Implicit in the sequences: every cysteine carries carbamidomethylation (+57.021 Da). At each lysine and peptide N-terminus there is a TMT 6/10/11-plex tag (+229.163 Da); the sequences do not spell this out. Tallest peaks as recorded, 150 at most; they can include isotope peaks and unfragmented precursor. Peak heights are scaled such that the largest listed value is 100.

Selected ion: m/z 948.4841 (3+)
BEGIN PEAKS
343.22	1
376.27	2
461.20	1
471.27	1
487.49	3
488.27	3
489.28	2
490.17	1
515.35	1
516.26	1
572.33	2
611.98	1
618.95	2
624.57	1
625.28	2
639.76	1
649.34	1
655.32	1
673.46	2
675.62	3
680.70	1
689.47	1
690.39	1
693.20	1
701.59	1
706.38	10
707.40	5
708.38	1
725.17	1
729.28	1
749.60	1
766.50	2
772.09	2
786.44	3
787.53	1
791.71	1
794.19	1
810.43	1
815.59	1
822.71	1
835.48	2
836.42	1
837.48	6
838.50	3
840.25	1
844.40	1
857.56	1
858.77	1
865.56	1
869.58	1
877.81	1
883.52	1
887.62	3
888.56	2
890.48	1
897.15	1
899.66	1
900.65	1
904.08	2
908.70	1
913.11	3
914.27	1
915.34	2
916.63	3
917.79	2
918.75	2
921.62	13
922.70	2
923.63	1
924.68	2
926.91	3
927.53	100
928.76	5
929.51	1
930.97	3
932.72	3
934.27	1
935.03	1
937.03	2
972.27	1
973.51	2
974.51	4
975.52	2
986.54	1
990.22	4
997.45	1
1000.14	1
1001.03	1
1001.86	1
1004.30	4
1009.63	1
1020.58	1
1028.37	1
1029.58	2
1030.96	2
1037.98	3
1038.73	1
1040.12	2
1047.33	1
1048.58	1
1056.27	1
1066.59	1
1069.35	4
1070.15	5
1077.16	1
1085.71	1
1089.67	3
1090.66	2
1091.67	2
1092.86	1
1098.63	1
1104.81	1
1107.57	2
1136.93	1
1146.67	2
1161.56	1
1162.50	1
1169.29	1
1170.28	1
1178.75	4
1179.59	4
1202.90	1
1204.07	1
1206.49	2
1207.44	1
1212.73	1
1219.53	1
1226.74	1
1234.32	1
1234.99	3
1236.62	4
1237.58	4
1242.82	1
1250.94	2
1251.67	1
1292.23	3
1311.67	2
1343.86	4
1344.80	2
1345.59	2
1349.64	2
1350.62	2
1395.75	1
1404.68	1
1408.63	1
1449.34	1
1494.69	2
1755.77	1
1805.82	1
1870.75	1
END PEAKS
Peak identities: 376.27 (y1), 706.38 (y4), 837.48 (y5), 974.51 (y6), 1236.62 (y8), 618.95 (y8^2), 1349.64 (y9), 786.44 (b5), 887.62 (b6), 1004.30 (b15^2), 707.40 (y4+i), 787.53 (b5+i), 838.50 (y5+i), 975.52 (y6+i), 1237.58 (y8+i), 1350.62 (y9+i)
Leading candidate: LQTTLTCNSM[+15.9949]VLFDHMGCLK
Assignment confidence: very strong
Runners-up: none close
Chemical formula: C116[13C]8H205N29[15N]2O36S4
Calculated mass: 2842.4255 Da
Share of listed intensity explained: 15%
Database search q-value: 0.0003
Stretches of unproven order: L1-L5, C7-V11, F13-D14, G17-L19

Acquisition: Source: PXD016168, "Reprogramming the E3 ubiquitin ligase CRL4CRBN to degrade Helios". organism=Homo sapiens. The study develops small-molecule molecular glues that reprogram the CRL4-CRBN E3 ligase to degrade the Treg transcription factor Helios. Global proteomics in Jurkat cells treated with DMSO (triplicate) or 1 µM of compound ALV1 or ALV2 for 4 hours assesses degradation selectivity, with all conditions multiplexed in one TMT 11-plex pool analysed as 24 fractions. Sample conditions: run type: fraction series; strain: Jurkat; material: cells; health: T-cell acute lymphoblastic leukemia cell line; time: 4 hours; tmt channels: vehicle (DMSO) x3, ALV1 1 µM, ALV2 1 µM; fraction: 5. enzyme=trypsin. MS instrument: Orbitrap Fusion Lumos | fragmentation: CID. Low-resolution MS/MS; allow 0.5 m/z on fragment masses.